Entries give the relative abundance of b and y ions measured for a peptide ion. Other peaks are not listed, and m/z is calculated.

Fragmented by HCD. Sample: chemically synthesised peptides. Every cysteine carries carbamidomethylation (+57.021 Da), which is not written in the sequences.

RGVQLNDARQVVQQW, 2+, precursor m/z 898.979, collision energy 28
205.10 [0.05] [y1] | 333.16 [0.06] [y2]
461.21 [0.02] [y3] | 505.78 [0.02] [b9(2+)]
554.34 [0.02] [b5] | 560.28 [0.02] [y4]
569.81 [0.02] [b10(2+)] | 619.34 [0.05] [b11(2+)]
668.38 [0.04] [b6] | 668.88 [0.10] [b12(2+)]
732.91 [0.11] [b13(2+)] | 783.41 [1.00] [b7]
796.93 [0.18] [b14(2+)] | 854.45 [0.02] [b8]
943.51 [0.02] [y7] | 1010.55 [0.02] [b9]
1014.55 [0.88] [y8]

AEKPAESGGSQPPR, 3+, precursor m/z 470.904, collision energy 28
175.12 [0.10] [y1] | 185.12 [0.11] [y3(2+)]
201.09 [0.11] [b2] | 272.17 [0.05] [y2]
292.66 [0.04] [y5(2+)] | 313.66 [0.05] [b6(2+)]
329.18 [0.04] [b3] | 357.18 [0.06] [b7(2+)]
369.22 [1.00] [y3] | 393.20 [0.06] [y8(2+)]
414.20 [0.08] [b9(2+)] | 457.71 [0.12] [b10(2+)]
457.72 [0.12] [y9(2+)] | 497.27 [0.21] [b5]
497.28 [0.21] [y4] | 584.32 [0.12] [y5]
605.81 [0.09] [y12(2+)] | 626.31 [0.09] [b6]
641.34 [0.16] [y6] | 670.33 [0.05] [y13(2+)]
698.36 [0.14] [y7] | 713.35 [0.04] [b7]
785.39 [0.10] [y8] | 827.39 [0.09] [b9]

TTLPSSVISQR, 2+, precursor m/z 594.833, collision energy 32
175.12 [0.02] [y1] | 203.10 [0.21] [b2]
301.68 [0.01] [y5(2+)] | 303.18 [0.02] [y2]
316.19 [0.01] [b3] | 345.20 [0.01] [y6(2+)]
388.72 [0.01] [y7(2+)] | 390.21 [0.10] [y3]
413.24 [0.01] [b4] | 437.24 [0.60] [y8(2+)]
493.79 [0.10] [y9(2+)] | 503.29 [0.14] [y4]
602.36 [0.06] [y5] | 686.37 [0.01] [b7]
689.39 [0.15] [y6] | 776.43 [0.21] [y7]
873.48 [1.00] [y8] | 986.56 [0.09] [y9]
1014.55 [0.01] [b10] | 1087.61 [0.01] [y10]

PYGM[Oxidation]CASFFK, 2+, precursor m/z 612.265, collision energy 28
147.11 [0.33] [y1] | 261.12 [0.54] [b2]
294.18 [0.30] [y2] | 318.14 [0.15] [b3]
441.25 [0.12] [y3] | 453.70 [0.03] [y7(2+)]
465.18 [0.12] [b4] | 482.21 [0.03] [y8(2+)]
528.28 [0.16] [y4] | 563.74 [0.29] [y9(2+)]
599.32 [0.10] [y5] | 696.25 [0.06] [b6]
759.35 [0.19] [y6] | 783.28 [0.07] [b7]
906.38 [0.09] [y7] | 930.35 [0.13] [b8]
963.41 [1.00] [y8] | 1077.42 [0.07] [b9]
1126.47 [0.46] [y9]

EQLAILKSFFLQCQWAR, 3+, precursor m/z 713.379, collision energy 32
175.12 [0.74] [y1] | 258.11 [0.53] [b2]
371.19 [0.24] [b3] | 432.24 [0.27] [y3]
560.29 [0.24] [y4] | 720.32 [1.00] [y5]
735.87 [0.61] [y11(2+)] | 792.41 [0.24] [y12(2+)]
848.38 [0.98] [y6] | 883.52 [0.30] [b8]
884.47 [0.25] [y14(2+)] | 961.47 [0.59] [y7]
1108.54 [0.73] [y8] | 1255.60 [0.24] [y9]
1342.64 [0.90] [y10]

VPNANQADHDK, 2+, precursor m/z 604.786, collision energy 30
147.11 [0.04] [y1] | 197.13 [0.04] [b2]
262.14 [0.06] [y2] | 399.20 [0.07] [y3]
506.73 [0.07] [y9(2+)] | 531.73 [0.06] [b10(2+)]
555.25 [1.00] [y10(2+)] | 585.26 [0.05] [y5]
810.37 [0.05] [b8] | 827.36 [0.11] [y7]
898.40 [0.08] [y8] | 1012.44 [0.15] [y9]

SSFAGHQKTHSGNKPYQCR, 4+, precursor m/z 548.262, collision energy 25
175.07 [0.22] [b2] | 322.14 [0.16] [b3]
362.17 [0.27] [y5(2+)] | 393.18 [0.10] [b4]
416.20 [0.14] [y10(3+)] | 422.21 [0.03] [b8(2+)]
449.88 [0.13] [y11(3+)] | 463.21 [0.05] [y3]
472.73 [0.08] [b9(2+)] | 511.75 [0.05] [y8(2+)]
522.26 [0.11] [b15(3+)] | 535.26 [0.22] [y13(3+)]
541.26 [0.24] [b10(2+)] | 555.26 [0.33] [y9(2+)]
576.61 [0.05] [b16(3+)] | 580.95 [0.21] [y14(3+)]
584.78 [0.03] [b11(2+)] | 587.26 [0.04] [b6]
599.96 [0.86] [y15(3+)] | 623.64 [0.95] [y16(3+)]
623.79 [0.15] [y10(2+)] | 626.27 [0.04] [y4]
672.66 [1.00] [y17(3+)] | 674.31 [0.04] [y11(2+)]
701.67 [0.16] [y18(3+)] | 715.32 [0.04] [b7]
723.32 [0.12] [y5] | 734.36 [0.11] [b14(2+)]
738.36 [0.03] [y12(2+)] | 802.39 [0.05] [y13(2+)]
843.41 [0.05] [b8]